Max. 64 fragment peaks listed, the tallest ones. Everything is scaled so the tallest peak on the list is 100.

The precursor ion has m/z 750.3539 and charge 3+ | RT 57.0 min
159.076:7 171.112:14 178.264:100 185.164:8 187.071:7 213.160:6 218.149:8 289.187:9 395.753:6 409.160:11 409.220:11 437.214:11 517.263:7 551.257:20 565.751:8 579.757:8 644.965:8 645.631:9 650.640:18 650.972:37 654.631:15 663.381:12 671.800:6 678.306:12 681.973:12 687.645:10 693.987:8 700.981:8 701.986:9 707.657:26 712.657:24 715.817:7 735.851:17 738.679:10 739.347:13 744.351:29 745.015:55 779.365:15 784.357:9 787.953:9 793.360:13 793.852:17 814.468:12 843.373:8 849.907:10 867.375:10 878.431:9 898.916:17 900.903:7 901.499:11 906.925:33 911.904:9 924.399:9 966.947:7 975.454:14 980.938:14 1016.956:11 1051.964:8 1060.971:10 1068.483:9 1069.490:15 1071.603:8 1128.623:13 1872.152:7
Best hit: GLHWGQGNGGDHMSAPSLSAAAK
Confidence in the match: probable
Chemical formula: C95H145N31O31S
Calculated mass: 2248.0443 Da
Precursor error: -2.0 ppm
Explained intensity: 10%
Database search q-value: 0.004
From protein: Caspase 7 (CASP7, A0A8I5NII0)
What each peak is: 218.149: y2, 289.187: y3, 517.263: y11 2+, 171.112: b2, 980.938: b20 2+, 1051.964: b22 2+, 744.351: p-H2O 3+

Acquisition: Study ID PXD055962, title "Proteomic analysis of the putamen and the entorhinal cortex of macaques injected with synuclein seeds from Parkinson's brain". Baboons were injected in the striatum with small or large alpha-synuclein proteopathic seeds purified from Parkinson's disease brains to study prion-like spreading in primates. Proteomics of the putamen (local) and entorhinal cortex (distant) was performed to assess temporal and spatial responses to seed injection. Conditions of this sample: organism: Papio (baboon). Proteolysis: trypsin. Note that the data were acquired on Orbitrap Fusion Lumos with HCD fragmentation.